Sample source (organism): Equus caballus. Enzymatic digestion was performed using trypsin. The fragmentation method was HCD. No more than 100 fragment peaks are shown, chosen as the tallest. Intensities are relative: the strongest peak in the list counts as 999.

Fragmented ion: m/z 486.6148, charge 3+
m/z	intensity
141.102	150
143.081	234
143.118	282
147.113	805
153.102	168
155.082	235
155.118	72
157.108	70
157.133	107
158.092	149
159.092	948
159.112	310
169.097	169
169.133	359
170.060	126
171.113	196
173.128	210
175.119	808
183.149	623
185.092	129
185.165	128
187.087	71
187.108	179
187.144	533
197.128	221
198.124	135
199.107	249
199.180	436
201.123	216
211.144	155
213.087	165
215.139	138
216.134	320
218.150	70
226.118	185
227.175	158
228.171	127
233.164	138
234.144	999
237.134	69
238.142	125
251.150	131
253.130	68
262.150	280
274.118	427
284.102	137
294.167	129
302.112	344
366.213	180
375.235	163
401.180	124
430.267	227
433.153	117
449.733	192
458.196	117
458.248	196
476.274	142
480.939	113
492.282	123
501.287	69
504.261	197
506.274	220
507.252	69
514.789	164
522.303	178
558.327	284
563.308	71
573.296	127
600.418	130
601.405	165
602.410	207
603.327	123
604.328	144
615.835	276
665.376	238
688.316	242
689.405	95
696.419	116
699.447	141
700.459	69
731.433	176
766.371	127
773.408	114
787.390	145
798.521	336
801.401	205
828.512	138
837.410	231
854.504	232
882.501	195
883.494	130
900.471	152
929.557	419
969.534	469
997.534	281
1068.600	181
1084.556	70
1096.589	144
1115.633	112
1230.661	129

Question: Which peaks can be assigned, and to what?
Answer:
147.113	y1+ +K
234.144	y2+ +S
430.267	y4+ +PV
699.447	y6+ +RL
798.521	y7+ +V
929.557	y8+ +M
1115.633	y9+ +W
558.327	y9++
1230.661	y10+ +D
615.835	y10++
665.376	y11++ +V
228.171	b2+ +KV
458.248	b7++
514.789	b8++ +L
563.308	b9++ +P
216.134	y2-H2O+
211.144	b2-NH3+
449.733	b7-NH3++
506.274	b8-NH3++
604.328	b10-NH3++
480.939	precursor-NH3+++
401.180	int VDW
433.153	int DWM
573.296	int WMVR
159.092	imm W

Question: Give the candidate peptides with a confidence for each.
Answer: KVDWMVRLPVSK
Probability correct: 99%

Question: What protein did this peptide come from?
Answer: Alpha-mannosidase (MAN2B1, A0A3Q2L4I6), residues 523 to 534.

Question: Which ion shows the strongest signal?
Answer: m/z 234.144 is labelled y2+, which refers to the last 2 residues (SK), charge 1+.

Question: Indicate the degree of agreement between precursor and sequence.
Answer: The expected m/z is 486.6148, making the error +0.1 ppm.